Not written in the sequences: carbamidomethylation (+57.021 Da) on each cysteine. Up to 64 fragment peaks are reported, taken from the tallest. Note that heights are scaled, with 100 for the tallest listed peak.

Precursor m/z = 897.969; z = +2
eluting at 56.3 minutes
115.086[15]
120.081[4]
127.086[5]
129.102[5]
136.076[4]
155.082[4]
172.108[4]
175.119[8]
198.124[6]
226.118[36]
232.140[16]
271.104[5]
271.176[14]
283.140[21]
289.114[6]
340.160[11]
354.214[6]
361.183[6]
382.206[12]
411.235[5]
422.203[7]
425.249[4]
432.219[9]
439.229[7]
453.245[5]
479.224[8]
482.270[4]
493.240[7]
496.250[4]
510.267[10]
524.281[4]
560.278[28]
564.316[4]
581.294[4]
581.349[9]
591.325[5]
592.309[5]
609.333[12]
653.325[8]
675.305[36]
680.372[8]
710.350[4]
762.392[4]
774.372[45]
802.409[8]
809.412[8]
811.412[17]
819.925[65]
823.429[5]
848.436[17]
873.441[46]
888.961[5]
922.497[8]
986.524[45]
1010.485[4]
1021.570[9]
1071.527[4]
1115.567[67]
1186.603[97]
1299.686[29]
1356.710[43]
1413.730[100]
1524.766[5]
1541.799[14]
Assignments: [(175.119, "y1 +R"), (232.140, "y2 +G"), (361.183, "y3 +E"), (432.219, "y4 +A"), (560.278, "y5 +Q"), (675.305, "y6 +D"), (774.372, "y7 +V"), (873.441, "y8 +V"), (986.524, "y9 +L"), (1115.567, "y10 +E"), (1186.603, "y11 +A"), (1299.686, "y12 +L"), (1356.710, "y13 +G"), (1413.730, "y14 +G"), (1541.799, "y15 +Q"), (819.925, "y16++ +P"), (848.436, "y17++ +G"), (382.206, "b4"), (439.229, "b5 +G"), (496.250, "b6 +G"), (609.333, "b7 +L"), (680.372, "b8 +A"), (809.412, "b9 +E"), (922.497, "b10 +L"), (1021.570, "b11 +V"), (1524.766, "y15-NH3"), (762.392, "y15-H2O++"), (811.412, "y16-NH3++"), (422.203, "b5-NH3"), (479.224, "b6-NH3"), (591.325, "b7-H2O"), (592.309, "b7-NH3"), (129.102, "a2"), (354.214, "a4"), (411.235, "a5"), (888.961, "precursor-H2O++"), (127.086, "GP-CO internal"), (155.082, "GP internal"), (198.124, "PQ-CO internal"), (226.118, "PQ internal"), (283.140, "GPQ internal"), (340.160, "GPQG internal"), (453.245, "PQGGL internal"), (524.281, "PQGGLA internal")]
Best candidate: VGPQGGLAELVVDQAEGR - high
Mods: none; Explained intensity: 88%

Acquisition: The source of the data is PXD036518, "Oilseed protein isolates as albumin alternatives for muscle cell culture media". Conditions of this sample: organism: Brassica napus; material: rapeseed protein isolate; extract: alkaline extraction, acid precipitation, soluble at pH 7.2, ultrafiltration 3 kDa. For digestion, trypsin was used. Fragment spectra were generated by HCD and measured on Orbitrap Exploris 480.